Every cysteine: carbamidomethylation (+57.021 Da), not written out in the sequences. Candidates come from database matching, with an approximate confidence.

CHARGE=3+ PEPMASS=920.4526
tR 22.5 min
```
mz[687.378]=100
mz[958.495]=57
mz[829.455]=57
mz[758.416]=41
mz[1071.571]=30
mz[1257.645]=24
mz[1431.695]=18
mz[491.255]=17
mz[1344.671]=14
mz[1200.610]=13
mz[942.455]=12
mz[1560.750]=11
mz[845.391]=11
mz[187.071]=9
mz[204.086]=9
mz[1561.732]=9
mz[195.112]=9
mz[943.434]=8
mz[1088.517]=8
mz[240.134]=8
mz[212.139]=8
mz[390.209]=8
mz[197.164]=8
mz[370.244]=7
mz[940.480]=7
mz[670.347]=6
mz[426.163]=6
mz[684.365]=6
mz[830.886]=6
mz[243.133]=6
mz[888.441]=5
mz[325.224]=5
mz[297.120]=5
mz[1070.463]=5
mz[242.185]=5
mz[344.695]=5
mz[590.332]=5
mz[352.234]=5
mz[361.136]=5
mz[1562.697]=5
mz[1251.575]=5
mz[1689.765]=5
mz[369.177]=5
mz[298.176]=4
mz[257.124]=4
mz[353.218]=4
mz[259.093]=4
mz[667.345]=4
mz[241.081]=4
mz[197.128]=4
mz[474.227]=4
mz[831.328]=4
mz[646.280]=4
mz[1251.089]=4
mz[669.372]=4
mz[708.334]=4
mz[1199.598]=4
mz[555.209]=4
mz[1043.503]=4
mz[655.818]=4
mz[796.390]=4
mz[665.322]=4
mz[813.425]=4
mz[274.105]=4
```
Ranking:
#1 KIQQGEEEEKESSGEIEAAPVTGTGR (confident)
Modified residues: none
Monoisotopic mass: 2758.3257 Da
Error: +3.7 ppm
Explained intensity: 78%
Protein: HEAT repeat-containing protein 6 (HEATR6, Q6AI08)
Order taken from the database: K1-I2, Q4-E6, E9-K10, G23-R26
What each peak is: GE internal at 187.071; PV internal at 197.128; AAP internal at 240.134; EE-H2O internal at 241.081; b2 at 242.185; EI internal at 243.133; QQ internal at 257.124; EE internal at 259.093; SGE internal at 274.105; PVT internal at 298.176; b3-H2O at 352.234; b3-NH3 at 353.218; ESSG internal at 361.136; EAAP internal at 369.177; b3 at 370.244; y4 at 390.209; y5-NH3 at 474.227; y5 at 491.255; y6 at 590.332; b11-H2O++ at 655.818; b6-NH3 at 667.345; y7-H2O at 669.372; y7-NH3 at 670.347; b6 at 684.365; y7 at 687.378; b12++ at 708.334; y8 at 758.416; b7-NH3 at 796.390; y9 at 829.455; y10-H2O at 940.480; b8 at 942.455; y10 at 958.495; y11 at 1071.571; b10 at 1199.598; y12 at 1200.610; y13 at 1257.645; y14 at 1344.671; y15 at 1431.695; y16 at 1560.750

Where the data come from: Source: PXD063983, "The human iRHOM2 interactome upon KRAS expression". The sample is from Homo sapiens. Recorded for this sample: material: cells (anti-HA immunoprecipitate); genotype: HA-iRhom2 wild type; treatment: KRAS G12V expression; medium: DMEM high glucose with 10% FBS; extract: anti-HA pull-down, on-bead tryptic digest. Proteins were digested with trypsin. Instrument = Q Exactive; fragmentation = HCD.